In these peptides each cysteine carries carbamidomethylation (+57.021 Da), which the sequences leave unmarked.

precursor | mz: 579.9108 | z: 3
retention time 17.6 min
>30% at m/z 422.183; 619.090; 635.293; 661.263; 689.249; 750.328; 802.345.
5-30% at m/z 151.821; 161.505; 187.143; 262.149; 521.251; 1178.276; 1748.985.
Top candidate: YDHSDALGEDNVCSR (prob. 99%)
Formula: C69H104N22O29S; Cleavages seen: 7 of 14; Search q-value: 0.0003; Measured neutral mass: 1736.711 Da
Peak annotations: 262.149 y2, 422.183 y3, 521.251 y4, 635.293 y5, 661.263 a6, 689.249 b6, 750.328 y6, 802.345 b7

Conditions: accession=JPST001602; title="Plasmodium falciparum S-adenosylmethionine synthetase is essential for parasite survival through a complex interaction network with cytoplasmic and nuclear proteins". Experimental condition: organism: Plasmodium falciparum; strain: NF54; extract: streptavidin pull-down of biotinylated proteins; method: nanoLC-MS/MS Orbitrap Exploris 480 DDA positive mode. The peptides come from proteins digested with trypsin. Fragmentation technique: HCD.